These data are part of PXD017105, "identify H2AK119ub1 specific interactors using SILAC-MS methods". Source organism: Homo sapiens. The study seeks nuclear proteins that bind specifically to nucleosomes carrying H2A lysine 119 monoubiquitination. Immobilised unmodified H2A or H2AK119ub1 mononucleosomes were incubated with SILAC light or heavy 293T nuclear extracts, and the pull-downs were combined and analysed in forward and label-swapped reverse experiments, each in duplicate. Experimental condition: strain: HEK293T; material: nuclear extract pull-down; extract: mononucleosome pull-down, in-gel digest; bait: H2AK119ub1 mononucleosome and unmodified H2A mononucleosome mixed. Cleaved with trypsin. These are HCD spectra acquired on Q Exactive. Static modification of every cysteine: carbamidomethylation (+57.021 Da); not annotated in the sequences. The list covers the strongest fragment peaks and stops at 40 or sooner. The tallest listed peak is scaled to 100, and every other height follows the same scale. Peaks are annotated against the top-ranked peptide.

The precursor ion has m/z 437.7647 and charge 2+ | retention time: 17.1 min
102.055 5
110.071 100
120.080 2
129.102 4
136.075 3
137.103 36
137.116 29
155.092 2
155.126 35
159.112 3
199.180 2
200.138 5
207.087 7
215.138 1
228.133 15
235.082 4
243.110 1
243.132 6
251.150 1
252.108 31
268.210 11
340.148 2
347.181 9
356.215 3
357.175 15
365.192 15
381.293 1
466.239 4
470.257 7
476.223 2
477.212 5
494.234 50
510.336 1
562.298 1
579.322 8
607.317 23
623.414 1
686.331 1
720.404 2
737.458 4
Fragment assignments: {"110.071": "immonium H", "494.234": "b4", "155.126": "y1", "252.108": "b2", "137.116": "y1-H2O", "607.317": "b5", "357.175": "internal NLE", "228.133": "internal NL", "365.192": "b3", "268.210": "y2", "347.181": "b3-H2O", "579.322": "a5", "470.257": "internal NLEI", "243.132": "internal LE", "477.212": "b4-NH3", "102.055": "immonium E", "200.138": "internal NL-CO", "737.458": "y6", "235.082": "b2-NH3", "466.239": "a4", "356.215": "internal LEI", "476.223": "b4-H2O", "720.404": "b6", "623.414": "y5", "510.336": "y4", "215.138": "internal LE-CO", "381.293": "y3"}
Proposed peptide: HNLEIIK(+8.01) 99%
Modifications: a heavy SILAC label on K7 | Formula: C33[13C]6H67N9[15N]2O11 | Error: -1.7 ppm | Bond coverage: 6 of 6 | From protein: DNA-dependent protein kinase catalytic subunit (PRKDC, P78527) | Precursor neutral mass: 873.515 Da | Order taken from the database: none